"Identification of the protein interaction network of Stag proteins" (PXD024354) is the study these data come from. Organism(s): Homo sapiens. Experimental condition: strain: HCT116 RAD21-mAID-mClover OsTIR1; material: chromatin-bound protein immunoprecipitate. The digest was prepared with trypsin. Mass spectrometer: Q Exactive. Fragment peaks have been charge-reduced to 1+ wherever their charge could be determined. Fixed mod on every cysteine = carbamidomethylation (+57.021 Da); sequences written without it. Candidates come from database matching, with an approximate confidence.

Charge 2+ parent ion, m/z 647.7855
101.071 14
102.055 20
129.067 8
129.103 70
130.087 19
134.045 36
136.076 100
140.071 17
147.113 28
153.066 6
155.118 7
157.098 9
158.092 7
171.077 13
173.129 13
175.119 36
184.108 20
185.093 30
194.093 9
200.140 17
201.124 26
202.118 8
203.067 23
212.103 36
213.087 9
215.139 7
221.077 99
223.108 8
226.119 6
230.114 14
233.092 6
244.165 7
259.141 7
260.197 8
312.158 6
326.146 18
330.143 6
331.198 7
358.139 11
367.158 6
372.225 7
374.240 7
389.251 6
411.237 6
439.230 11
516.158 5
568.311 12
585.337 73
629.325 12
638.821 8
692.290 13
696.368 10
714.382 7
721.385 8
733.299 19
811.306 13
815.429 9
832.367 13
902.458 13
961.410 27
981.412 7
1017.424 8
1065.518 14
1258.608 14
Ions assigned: imm. E at 102.06; y1 at 134.05; b2 at 200.14; y2-H2O at 203.07; y2 at 221.08; b7^2 at 367.16; b7 at 733.30; b8 at 832.37; b9 at 961.41
Possible sequences:
- AKSEDSDVELSD: 99%
Modifications: none; Molecular formula: C51H83N13O26; Calculated mass: 1293.5572 Da; Error: -0.6 ppm; Bond coverage: 6 of 11; From protein: Zinc finger MYM-type protein 4 (ZMYM4, Q5VZL5); Residues: 1537-1548; Precursor neutral mass: 1293.556 Da; Residues the ladder does not order: A1-K2, S3-D7